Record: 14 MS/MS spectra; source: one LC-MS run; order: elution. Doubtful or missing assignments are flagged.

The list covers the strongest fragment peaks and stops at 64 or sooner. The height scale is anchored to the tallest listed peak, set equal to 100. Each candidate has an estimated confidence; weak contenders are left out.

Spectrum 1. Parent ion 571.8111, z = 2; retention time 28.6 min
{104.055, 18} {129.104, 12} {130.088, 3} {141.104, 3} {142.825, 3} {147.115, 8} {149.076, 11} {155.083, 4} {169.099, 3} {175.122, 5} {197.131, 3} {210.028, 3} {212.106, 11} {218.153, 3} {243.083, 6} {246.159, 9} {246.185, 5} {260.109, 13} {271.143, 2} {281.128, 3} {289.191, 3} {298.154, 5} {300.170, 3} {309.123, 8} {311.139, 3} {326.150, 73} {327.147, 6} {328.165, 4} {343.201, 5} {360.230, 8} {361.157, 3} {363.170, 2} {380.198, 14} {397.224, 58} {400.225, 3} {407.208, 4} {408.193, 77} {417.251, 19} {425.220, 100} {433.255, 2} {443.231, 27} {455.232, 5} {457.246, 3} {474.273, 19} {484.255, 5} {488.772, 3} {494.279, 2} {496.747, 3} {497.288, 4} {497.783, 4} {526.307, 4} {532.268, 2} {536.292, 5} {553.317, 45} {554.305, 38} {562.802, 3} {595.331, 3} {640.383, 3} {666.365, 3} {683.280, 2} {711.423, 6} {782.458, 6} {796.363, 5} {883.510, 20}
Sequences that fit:
  MQTAATHLAAK: 0.85
Elemental formula: C48H83N15O15S | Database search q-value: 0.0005 | Protein's organism: Leuconostoc gelidum | Observed mass: 1141.608 Da | Termini: one end was not made by the enzyme | Residues the ladder does not order: M1-Q2, T6-L8
Assigned peaks: 147.115: y_1, 218.153: y_2, 289.191: y_3, 640.383: y_6, 711.423: y_7, 782.458: y_8, 883.510: y_9, 260.109: b_2, 361.157: b_3, 129.104: y_1-H2O, 130.088: y_1-NH3, 433.255: y_9-H2O++, 497.288: y_10-H2O++, 243.083: b_2-NH3, 562.802: precursor-H2O++, 104.055: imm M

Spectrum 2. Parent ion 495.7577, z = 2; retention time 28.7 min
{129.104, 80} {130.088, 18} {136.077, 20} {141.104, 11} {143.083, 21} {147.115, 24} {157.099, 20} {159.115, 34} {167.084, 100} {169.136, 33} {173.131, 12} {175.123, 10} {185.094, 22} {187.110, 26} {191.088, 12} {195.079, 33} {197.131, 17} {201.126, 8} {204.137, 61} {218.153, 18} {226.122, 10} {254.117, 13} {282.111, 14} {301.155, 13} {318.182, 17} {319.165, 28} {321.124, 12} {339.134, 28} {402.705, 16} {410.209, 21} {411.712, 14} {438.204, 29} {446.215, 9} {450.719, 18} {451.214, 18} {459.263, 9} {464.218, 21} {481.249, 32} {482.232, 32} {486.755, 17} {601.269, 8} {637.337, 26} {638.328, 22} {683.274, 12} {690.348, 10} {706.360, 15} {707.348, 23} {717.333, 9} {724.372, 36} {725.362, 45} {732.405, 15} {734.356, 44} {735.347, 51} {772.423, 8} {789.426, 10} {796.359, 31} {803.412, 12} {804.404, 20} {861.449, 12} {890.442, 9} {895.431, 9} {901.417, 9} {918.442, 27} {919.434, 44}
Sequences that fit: none found
Observed mass: 989.501 Da

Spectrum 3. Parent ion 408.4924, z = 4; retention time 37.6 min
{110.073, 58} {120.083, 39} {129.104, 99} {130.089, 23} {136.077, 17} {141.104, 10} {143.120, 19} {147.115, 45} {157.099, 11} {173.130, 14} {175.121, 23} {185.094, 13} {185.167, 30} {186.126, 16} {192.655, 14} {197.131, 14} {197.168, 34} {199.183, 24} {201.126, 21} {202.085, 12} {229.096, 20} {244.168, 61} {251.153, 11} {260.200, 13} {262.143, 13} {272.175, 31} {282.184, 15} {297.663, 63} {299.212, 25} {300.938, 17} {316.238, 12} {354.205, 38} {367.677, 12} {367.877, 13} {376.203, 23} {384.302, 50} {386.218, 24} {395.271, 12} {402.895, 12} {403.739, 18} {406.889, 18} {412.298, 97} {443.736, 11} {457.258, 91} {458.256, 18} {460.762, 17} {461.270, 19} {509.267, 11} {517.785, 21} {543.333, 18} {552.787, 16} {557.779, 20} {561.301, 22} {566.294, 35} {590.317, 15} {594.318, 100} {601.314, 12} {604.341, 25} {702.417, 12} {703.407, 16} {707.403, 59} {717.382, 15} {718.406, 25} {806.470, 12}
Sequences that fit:
  KIGIPSNNVLHANPR isolated at M+1: 0.99
Elemental formula: C71H120N24O20 | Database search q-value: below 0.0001 | Observed mass: 1629.940 Da (M+1 peak) | Residues the ladder does not order: K1-G3
Assigned peaks: 175.121: y_1, 272.175: y_2, 386.218: y_3, 457.258: y_4, 594.318: y_5, 297.663: y_5++, 707.403: y_6, 354.205: y_6++, 806.470: y_7, 403.739: y_7++, 460.762: y_8++, 517.785: y_9++, 561.301: y_10++, 406.889: y_11+++, 299.212: b_3, 412.298: b_4, 509.267: y_9-NH3++, 552.787: y_10-NH3++, 601.314: y_11-NH3++, 282.184: b_3-NH3, 141.104: b_3-H2O++, 395.271: b_4-NH3, 384.302: a_4, 157.099: int PS-CO, 185.094: int PS, 202.085: int SN, 229.096: int NN, 251.153: int LH, 110.073: imm H

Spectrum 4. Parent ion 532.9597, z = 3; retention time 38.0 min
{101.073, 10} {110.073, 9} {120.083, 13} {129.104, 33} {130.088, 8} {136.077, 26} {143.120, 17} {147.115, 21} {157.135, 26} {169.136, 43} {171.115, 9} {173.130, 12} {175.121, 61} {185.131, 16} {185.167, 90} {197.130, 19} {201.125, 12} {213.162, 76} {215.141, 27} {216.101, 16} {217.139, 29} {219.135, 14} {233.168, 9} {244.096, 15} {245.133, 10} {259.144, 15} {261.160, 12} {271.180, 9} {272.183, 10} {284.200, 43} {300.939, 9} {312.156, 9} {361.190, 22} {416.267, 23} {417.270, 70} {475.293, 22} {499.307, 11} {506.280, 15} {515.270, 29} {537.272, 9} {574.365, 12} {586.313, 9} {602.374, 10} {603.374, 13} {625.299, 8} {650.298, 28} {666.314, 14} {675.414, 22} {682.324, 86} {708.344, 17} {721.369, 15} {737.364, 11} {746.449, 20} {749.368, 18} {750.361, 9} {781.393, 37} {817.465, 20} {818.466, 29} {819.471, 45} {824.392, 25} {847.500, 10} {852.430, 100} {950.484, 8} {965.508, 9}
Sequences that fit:
  YDRTNVTATVSQIK isolated at M+1: 0.90
Elemental formula: C68H114N20O24 | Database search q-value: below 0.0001 | Protein's organism: Leuconostoc gelidum | Observed mass: 1595.857 Da (M+1 peak) | Residues the ladder does not order: Y1-N5, S11-I13
Assigned peaks: 147.115: y_1, 475.293: y_4, 574.365: y_5, 675.414: y_6, 746.449: y_7, 847.500: y_8, 650.298: b_5, 749.368: b_6, 129.104: y_1-H2O, 130.088: y_1-NH3, 721.369: a_6, 101.073: imm Q, 136.077: imm Y

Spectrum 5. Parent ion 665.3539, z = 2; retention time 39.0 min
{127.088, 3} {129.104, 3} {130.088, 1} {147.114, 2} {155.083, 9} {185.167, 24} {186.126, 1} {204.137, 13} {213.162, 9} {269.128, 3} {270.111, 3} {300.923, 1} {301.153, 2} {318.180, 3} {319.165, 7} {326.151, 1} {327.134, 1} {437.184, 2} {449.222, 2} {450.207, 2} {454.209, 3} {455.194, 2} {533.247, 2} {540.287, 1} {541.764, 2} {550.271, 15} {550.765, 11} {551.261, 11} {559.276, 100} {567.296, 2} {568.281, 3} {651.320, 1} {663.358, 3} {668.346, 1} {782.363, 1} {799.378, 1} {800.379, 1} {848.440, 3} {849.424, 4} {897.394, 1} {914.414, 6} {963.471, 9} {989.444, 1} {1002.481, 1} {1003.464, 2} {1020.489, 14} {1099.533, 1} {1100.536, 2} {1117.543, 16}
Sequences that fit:
  LVPGN(deam)GQITMNGK: 0.80
  LVPGNGQITMN(deam)GK: 0.15
The doubt is over which residue is modified.
Protein's organism: Leuconostoc gelidum | Observed mass: 1328.693 Da
Assigned peaks, taking the likeliest candidate: 147.114: y_1, 204.137: y_2, 318.180: y_3, 449.222: y_4, 550.271: y_5, 663.358: y_6, 848.440: y_8, 963.471: y_9, 1020.489: y_10, 1117.543: y_11, 559.276: y_11++, 213.162: b_2, 129.104: y_1-H2O, 130.088: y_1-NH3, 186.126: y_2-H2O, 301.153: y_3-NH3, 533.247: y_5-NH3, 1002.481: y_10-H2O, 1003.464: y_10-NH3, 1099.533: y_11-H2O, 550.765: y_11-NH3++, 185.167: a_2, 127.088: int PG-CO, 155.083: int PG, 270.111: int PGN(deam), 327.134: int PGN(deam)G, 455.194: int PGN(deam)GQ, 568.281: int PGN(deam)GQI, 551.261: y_11-NH3++ M+1

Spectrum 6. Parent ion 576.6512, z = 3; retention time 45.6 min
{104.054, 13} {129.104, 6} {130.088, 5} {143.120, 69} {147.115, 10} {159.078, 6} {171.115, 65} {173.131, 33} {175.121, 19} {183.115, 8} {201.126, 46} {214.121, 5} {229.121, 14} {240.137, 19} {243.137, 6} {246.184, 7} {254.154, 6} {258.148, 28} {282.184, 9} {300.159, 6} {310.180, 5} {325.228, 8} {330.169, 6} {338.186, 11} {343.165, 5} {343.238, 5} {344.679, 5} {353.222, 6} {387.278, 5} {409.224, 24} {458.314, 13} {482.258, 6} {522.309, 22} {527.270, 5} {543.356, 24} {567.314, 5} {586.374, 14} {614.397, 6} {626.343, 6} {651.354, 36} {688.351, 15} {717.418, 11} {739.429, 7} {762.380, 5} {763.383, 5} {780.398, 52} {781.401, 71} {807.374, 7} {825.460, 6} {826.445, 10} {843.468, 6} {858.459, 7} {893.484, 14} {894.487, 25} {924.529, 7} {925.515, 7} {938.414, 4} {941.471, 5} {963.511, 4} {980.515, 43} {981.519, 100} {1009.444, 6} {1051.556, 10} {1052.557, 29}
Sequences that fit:
  VNEVLSQVGLPGSYHK isolated at M+1: 0.55
Observed mass: 1726.932 Da (M+1 peak)
Assigned peaks: 147.115: y_1, 688.351: y_6, 344.679: y_6++, 858.459: y_8, 214.121: b_2, 343.165: b_3, 129.104: y_1-H2O, 130.088: y_1-NH3

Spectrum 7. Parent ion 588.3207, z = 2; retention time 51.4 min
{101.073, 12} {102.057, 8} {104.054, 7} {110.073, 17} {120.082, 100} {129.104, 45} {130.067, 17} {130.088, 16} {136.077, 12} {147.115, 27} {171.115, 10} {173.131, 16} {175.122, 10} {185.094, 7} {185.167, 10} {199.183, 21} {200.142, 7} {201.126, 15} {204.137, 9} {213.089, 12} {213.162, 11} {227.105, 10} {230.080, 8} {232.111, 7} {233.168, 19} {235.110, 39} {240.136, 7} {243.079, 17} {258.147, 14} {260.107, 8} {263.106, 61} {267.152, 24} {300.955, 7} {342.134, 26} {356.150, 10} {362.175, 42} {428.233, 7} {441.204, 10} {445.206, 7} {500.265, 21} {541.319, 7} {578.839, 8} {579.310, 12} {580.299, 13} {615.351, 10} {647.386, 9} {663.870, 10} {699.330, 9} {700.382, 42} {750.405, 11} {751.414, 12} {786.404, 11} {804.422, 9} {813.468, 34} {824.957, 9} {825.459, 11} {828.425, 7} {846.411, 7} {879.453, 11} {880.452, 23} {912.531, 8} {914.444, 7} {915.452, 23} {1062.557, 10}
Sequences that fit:
  DFVLLSPNNR isolated at M+1: 0.98
Elemental formula: C52H83N15O16 | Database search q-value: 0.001 | Observed mass: 1174.627 Da (M+1 peak) | Residues the ladder does not order: D1-F2, L5-S6, P7-N9
Assigned peaks: 175.122: y_1, 500.265: y_4, 700.382: y_6, 813.468: y_7, 912.531: y_8, 263.106: b_2, 362.175: b_3, 235.110: a_2, 579.310: precursor-NH3++, 120.082: imm F

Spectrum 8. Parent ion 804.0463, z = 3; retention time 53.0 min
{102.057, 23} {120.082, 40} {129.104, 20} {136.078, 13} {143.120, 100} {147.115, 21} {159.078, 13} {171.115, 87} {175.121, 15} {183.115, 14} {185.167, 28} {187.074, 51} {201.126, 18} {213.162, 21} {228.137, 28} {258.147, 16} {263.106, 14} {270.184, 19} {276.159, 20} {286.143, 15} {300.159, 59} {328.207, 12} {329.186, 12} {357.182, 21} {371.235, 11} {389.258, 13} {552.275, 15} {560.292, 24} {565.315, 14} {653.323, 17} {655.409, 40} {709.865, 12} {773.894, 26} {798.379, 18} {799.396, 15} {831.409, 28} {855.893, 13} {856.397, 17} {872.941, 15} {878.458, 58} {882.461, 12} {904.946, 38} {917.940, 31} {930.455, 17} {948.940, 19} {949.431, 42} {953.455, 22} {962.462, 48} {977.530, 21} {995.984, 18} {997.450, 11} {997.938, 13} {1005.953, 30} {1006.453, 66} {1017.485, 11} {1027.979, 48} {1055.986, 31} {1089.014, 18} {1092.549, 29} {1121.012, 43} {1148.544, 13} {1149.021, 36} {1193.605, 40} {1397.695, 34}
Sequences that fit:
  IGEVN(deam)GEDYFFVSREDFEEK: 0.45
  IGEVNGEDYFFVSREDFEEK isolated at M+1: 0.45
Either deamidation, or the instrument picked a heavier isotope.
Protein's organism: Leuconostoc gelidum | Observed mass: 2409.117 Da
Assigned peaks, taking the likeliest candidate: 147.115: y_1, 276.159: y_2, 552.275: y_4, 798.379: y_12++, 855.893: y_13++, 948.940: y_15++, 1006.453: y_16++, 1055.986: y_17++, 1149.021: y_19++, 171.115: b_2, 300.159: b_3, 129.104: y_1-H2O, 258.147: y_2-H2O, 997.450: y_16-H2O++, 997.938: y_16-NH3++, 143.120: a_2, 286.143: int GEV, 102.057: imm E, 120.082: imm F, 136.078: imm Y, 856.397: y_13++ M+1

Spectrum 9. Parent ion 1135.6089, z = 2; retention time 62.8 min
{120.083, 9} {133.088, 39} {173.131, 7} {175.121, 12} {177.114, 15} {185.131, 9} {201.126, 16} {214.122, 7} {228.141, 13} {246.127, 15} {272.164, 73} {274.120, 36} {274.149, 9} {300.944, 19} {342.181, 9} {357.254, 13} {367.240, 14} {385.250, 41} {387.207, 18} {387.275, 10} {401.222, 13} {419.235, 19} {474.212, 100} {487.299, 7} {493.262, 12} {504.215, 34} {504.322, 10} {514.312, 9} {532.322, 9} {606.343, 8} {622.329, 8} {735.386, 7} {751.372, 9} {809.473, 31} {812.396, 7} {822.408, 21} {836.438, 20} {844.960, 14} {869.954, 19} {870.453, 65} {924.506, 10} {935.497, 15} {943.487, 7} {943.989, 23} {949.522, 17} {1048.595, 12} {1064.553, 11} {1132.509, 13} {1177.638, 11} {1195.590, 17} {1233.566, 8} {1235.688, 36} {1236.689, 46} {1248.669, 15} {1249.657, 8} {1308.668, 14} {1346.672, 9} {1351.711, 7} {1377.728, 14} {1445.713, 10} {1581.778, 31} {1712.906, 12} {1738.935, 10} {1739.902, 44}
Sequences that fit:
  SIALFPGSFDPLTN(deam)GHLDVIR: 0.90
Elemental formula: C104H160N26O31 | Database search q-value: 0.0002 | Protein's organism: Leuconostoc gelidum | Observed mass: 2269.203 Da | Residues the ladder does not order: S1-I2, P6-D10, P11-T13, G15-D18, V19-I20
Assigned peaks: 175.121: y_1, 387.275: y_3, 809.473: y_7, 924.506: y_8, 1235.688: y_11, 869.954: y_16++, 943.487: y_17++, 201.126: b_2, 272.164: b_3, 385.250: b_4, 532.322: b_5, 367.240: b_4-H2O, 514.312: b_5-H2O, 173.131: a_2, 357.254: a_4, 504.322: a_5, 504.215: int PGSFD, 120.083: imm F, 1236.689: y_11 M+1

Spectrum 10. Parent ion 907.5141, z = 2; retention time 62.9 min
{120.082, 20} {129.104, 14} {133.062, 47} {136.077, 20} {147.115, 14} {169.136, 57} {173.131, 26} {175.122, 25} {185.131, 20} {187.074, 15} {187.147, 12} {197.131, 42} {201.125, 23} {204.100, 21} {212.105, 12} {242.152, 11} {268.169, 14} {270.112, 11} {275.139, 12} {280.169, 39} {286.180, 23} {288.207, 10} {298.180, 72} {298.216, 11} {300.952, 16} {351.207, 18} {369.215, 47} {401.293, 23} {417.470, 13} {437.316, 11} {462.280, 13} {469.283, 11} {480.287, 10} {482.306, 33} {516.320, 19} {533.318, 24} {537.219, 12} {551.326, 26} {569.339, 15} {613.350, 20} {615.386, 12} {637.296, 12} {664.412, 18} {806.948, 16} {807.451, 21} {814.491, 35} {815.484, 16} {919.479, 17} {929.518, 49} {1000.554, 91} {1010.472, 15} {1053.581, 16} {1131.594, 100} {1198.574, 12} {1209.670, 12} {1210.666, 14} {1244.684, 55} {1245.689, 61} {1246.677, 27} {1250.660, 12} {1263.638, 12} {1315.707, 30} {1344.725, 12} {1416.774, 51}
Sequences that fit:
  SLPVTALMADAQVDIIR isolated at M+1: 0.99
Elemental formula: C79H137N21O25S | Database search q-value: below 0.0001 | Protein's organism: Leuconostoc gelidum | Observed mass: 1813.014 Da (M+1 peak) | Residues the ladder does not order: S1-L2, A11-Q12
Assigned peaks: 175.122: y_1, 288.207: y_2, 401.293: y_3, 516.320: y_4, 615.386: y_5, 814.491: y_7, 929.518: y_8, 1000.554: y_9, 1131.594: y_10, 1244.684: y_11, 1315.707: y_12, 1416.774: y_13, 806.948: y_15++, 201.125: b_2, 298.180: b_3, 569.339: b_6, 280.169: b_3-H2O, 480.287: b_5-H2O, 551.326: b_6-H2O, 664.412: b_7-H2O, 173.131: a_2, 169.136: int PV-CO, 185.131: int AL, 187.074: int AD, 197.131: int PV, 268.169: int TAL-H2O, 286.180: int TAL, 369.215: int PVTA, 482.306: int PVTAL, 613.350: int PVTALM, 807.451: y_15++ M+1, 1245.689: y_11 M+1

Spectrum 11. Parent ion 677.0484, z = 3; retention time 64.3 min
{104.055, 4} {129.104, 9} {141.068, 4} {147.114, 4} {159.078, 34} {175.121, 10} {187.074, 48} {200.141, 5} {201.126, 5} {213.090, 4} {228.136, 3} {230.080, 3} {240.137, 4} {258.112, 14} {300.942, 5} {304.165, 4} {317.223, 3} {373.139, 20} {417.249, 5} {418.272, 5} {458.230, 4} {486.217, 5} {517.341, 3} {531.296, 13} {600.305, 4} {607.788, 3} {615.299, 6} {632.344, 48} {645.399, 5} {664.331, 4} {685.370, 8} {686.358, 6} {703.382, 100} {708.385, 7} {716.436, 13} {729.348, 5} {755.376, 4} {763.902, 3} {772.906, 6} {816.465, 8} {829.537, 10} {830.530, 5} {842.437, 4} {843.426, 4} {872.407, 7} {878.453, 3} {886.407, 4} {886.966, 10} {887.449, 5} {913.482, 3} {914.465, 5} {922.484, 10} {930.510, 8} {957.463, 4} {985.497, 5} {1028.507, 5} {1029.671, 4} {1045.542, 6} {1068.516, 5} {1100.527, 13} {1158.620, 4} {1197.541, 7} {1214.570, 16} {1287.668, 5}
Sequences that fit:
  GIKDEPDMLSILAQVTAVK isolated at M+1: 0.90
Elemental formula: C89H154N22O29S | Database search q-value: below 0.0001 | Protein's organism: Leuconostoc gelidum | Observed mass: 2028.123 Da (M+1 peak) | Residues the ladder does not order: G1-M8, L9-I11, A17-V18
Assigned peaks: 147.114: y_1, 317.223: y_3, 418.272: y_4, 517.341: y_5, 645.399: y_6, 716.436: y_7, 886.407: b_8, 600.305: b_11++, 129.104: y_1-H2O, 201.126: y_4-NH3++, 1068.516: b_10-H2O, 104.055: imm M

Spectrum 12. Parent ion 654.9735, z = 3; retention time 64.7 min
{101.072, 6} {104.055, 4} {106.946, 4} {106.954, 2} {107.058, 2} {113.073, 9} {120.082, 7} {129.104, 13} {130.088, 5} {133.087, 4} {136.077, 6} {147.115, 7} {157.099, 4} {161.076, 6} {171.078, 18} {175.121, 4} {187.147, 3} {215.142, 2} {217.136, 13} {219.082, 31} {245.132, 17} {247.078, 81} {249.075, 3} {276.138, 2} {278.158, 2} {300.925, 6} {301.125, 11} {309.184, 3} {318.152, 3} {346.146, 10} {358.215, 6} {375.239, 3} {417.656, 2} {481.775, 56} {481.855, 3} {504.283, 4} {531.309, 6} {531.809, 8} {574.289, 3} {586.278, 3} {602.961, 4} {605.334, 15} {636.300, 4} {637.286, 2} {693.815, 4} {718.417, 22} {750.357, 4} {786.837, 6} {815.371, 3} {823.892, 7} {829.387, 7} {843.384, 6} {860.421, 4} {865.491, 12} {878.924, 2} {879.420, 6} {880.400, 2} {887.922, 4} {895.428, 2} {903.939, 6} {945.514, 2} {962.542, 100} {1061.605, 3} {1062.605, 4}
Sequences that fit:
  GMQFLDLIQEGNMGLMK and a calcium ion in place of two protons (+37.947 Da), position not fixed by the fragments: 0.40
Observed mass: 1961.899 Da
Assigned peaks: 147.115: y_1, 278.158: y_2, 879.420: y_8, 693.815: y_12++, 750.357: y_13++, 823.892: y_14++, 887.922: y_15++, 129.104: y_1-H2O, 130.088: y_1-NH3, 815.371: y_14-NH3++, 878.924: y_15-H2O++, 161.076: a_2, 101.072: imm Q, 104.055: imm M, 120.082: imm F

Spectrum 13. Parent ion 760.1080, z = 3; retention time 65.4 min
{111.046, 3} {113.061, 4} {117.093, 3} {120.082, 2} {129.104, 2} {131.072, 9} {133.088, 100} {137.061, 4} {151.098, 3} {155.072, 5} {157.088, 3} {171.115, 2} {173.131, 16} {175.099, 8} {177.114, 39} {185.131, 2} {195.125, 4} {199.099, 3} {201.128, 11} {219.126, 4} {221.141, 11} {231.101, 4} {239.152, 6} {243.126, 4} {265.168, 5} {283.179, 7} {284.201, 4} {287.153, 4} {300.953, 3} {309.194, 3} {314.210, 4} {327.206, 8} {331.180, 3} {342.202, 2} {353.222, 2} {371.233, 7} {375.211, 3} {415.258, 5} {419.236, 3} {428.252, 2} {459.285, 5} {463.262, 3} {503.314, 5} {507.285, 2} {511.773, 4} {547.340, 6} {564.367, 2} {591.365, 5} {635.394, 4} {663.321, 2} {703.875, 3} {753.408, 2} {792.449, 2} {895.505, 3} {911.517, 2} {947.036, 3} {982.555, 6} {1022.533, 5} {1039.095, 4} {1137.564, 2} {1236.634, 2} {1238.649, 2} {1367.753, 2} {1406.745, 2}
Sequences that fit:
  SLIAATAIAVKDDLPYFLVEK isolated at M+1: 0.90
Elemental formula: C107H173N23O31 | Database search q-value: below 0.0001 | Observed mass: 2277.302 Da (M+1 peak) | Residues the ladder does not order: S1-L2, T6-K11, D12-L14, P15-K21
Assigned peaks: 895.505: y_7, 1238.649: y_10, 911.517: y_16++, 947.036: y_17++, 982.555: y_18++, 1039.095: y_19++, 201.128: b_2, 314.210: b_3, 129.104: y_1-H2O, 309.194: y_5-H2O++, 173.131: a_2, 120.082: imm F

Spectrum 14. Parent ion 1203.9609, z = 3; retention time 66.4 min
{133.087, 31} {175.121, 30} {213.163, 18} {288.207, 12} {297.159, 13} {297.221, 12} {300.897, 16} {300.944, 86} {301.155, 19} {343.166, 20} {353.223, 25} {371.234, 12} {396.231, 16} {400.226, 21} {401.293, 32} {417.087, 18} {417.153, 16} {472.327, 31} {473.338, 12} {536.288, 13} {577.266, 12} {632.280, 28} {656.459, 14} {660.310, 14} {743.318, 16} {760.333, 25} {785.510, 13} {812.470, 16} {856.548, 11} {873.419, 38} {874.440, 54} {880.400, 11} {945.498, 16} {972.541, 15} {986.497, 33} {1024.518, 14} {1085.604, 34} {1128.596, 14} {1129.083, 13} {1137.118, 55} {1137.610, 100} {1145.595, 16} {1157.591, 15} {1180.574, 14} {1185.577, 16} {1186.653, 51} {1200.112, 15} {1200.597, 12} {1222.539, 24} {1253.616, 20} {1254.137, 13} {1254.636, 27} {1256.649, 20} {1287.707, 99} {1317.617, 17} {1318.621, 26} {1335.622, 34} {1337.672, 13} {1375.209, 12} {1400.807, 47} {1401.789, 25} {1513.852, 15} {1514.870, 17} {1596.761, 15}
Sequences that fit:
  LNDAYVGM(ox)NDIIPESGNFQLITTNDAEALALLR isolated at M+2: 0.85
  LNDAYVGM(ox)NDIIPESGN(deam)FQLITTNDAEALALLR isolated at M+1: 0.05
Either deamidation, or the instrument picked a heavier isotope.
Elemental formula: C157H251N41O54S | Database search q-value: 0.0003 | Protein's organism: Leuconostoc gelidum | Observed mass: 3608.861 Da (M+2 peak) | Residues the ladder does not order: L1-D3, A4-Y5, V6-M8, N9-I11, P13-Q19, N24-D25, A28-L29
Assigned peaks, taking the likeliest candidate: 175.121: y_1, 288.207: y_2, 401.293: y_3, 472.327: y_4, 656.459: y_6, 785.510: y_7, 856.548: y_8, 1085.604: y_10, 1186.653: y_11, 1287.707: y_12, 1400.807: y_13, 1513.852: y_14, 1137.118: y_21++, 343.166: b_3, 577.266: b_5, 880.400: b_8, 1222.539: b_11, 1335.622: b_12, 812.470: y_15-H2O++, 1128.596: y_21-NH3++, 1317.617: b_12-H2O, 1318.621: b_12-NH3, 1137.610: y_21++ M+1

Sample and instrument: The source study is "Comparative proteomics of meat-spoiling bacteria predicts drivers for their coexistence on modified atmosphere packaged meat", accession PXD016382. Conditions of this sample: material: bacterial cells; medium: meat simulation medium; time: exponential growth phase. Digestion enzyme: trypsin. Fragmentation was carried out by HCD, with Q Exactive HF-X as the instrument.